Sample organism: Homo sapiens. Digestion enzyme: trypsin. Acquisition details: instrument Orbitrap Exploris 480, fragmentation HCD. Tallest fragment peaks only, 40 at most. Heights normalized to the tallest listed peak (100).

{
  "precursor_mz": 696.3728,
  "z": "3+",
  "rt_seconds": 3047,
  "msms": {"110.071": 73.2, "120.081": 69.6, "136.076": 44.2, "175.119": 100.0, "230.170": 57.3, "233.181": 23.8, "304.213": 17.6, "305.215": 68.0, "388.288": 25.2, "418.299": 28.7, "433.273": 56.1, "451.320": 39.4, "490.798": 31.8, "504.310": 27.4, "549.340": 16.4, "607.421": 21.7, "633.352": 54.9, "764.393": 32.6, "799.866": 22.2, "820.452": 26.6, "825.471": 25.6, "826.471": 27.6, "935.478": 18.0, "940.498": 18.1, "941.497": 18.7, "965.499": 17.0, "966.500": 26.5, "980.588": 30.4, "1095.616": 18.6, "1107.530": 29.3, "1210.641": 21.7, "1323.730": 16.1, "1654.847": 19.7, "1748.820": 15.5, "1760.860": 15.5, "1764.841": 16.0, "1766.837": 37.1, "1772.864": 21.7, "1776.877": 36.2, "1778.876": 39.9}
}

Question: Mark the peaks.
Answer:
  175.119 y1 +R
  607.421 y2 +K[TMTpro]
  304.213 y2++
  980.588 y5 +LME
  490.798 y5++
  1095.616 y6 +D
  1210.641 y7 +D
  1323.730 y8 +L
  1654.847 y11 +AEM
  433.273 b1 +[TMTpro]-Q
  504.310 b2 +A
  633.352 b3 +E
  764.393 b4 +M
  1107.530 b7 +LDD
  305.215 tag ion

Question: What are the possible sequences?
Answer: [TMTpro]-QAEMLDDLMEK[TMTpro]R
Conf.: secure, 99%
Also possible: -

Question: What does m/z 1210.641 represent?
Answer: The peak at m/z 1210.641 is assigned to y7, which represents the last 7 residues (DDLMEKR), charge 1+.

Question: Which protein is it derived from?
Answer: Adenylate kinase 2, mitochondrial (AK2, P54819), residues 107 to 118.

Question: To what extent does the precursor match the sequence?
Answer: Error -3.9 ppm vs. calculated m/z 696.3755.

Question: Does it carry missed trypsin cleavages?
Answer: Uncut after K11; total 1.